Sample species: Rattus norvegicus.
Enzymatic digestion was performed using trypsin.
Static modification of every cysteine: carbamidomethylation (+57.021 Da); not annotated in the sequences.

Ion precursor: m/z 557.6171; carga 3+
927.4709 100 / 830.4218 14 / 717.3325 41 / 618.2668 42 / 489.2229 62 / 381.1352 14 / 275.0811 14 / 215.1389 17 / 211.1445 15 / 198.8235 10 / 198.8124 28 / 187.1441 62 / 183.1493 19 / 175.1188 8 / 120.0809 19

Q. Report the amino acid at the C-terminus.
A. R, that is, arginine.

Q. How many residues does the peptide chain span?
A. 15 amino acid residues.

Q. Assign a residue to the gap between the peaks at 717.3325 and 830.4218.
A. gap=113.0893; residue=leucine or isoleucine (L/I); residue mass=113.0841

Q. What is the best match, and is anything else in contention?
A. TIAACNLPIVQ[+0.9840]GPCR
Reliability: high, 99%
Close rivals: none

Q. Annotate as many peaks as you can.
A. y1 = 175.1188 | int. LP-CO = 183.1493 | a2 = 187.1441 | int. LP = 211.1445 | b2 = 215.1389 | int. CN = 275.0811 | y4 = 489.2229 | y5 = 618.2668 | y6 = 717.3325 | y7 = 830.4218 | y8 = 927.4709

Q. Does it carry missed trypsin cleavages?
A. No missed cleavages.

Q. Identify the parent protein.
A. Protein AMBP (Ambp, Q64240), residues 282 to 296.

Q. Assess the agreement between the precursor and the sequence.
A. +0.9 ppm, based on a calculated m/z of 557.6166.

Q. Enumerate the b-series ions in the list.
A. b2.